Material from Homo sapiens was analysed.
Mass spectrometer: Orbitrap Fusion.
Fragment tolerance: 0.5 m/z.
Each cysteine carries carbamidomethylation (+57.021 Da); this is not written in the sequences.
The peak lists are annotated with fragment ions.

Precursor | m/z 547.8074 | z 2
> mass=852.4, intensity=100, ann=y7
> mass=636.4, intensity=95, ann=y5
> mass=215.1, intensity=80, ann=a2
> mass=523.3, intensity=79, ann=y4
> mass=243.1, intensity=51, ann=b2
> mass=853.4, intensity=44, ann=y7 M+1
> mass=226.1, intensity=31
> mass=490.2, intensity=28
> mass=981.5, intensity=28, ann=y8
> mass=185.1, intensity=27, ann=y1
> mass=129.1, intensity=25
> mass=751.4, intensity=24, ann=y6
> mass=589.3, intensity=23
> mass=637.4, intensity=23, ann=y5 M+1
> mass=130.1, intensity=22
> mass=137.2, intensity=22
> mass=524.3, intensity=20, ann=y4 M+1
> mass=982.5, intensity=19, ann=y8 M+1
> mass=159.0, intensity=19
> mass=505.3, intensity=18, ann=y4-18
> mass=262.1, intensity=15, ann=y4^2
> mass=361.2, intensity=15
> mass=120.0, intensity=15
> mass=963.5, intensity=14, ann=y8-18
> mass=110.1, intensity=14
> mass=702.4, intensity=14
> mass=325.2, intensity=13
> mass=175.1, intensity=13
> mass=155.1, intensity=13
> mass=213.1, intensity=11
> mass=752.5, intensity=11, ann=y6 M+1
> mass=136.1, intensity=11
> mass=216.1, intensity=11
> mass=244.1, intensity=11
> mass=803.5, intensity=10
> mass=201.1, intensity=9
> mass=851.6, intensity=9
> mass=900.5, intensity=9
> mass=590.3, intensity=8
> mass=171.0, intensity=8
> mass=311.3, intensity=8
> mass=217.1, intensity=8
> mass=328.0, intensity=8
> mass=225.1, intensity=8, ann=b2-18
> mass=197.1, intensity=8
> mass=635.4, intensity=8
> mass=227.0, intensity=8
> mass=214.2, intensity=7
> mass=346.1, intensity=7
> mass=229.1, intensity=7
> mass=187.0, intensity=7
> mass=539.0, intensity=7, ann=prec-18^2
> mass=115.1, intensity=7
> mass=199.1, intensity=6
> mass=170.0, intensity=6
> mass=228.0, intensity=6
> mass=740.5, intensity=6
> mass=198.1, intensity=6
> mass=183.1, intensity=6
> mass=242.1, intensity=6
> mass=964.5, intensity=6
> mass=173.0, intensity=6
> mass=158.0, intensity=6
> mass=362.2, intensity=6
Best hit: IETDLPQIR(+10.01)
Confidence: confident
Molecular formula: C41[13C]6H81N9[15N]4O16
Calculated monoisotopic mass: 1093.6007 Da
Bonds covered: 6 of 8
Protein match: Sister chromatid cohesion protein PDS5 homolog A (PDS5A, Q29RF7)
Location: 709-717
Organism: Homo sapiens
Measured neutral mass: 1093.600 Da
Order not shown by the fragments: P6-I8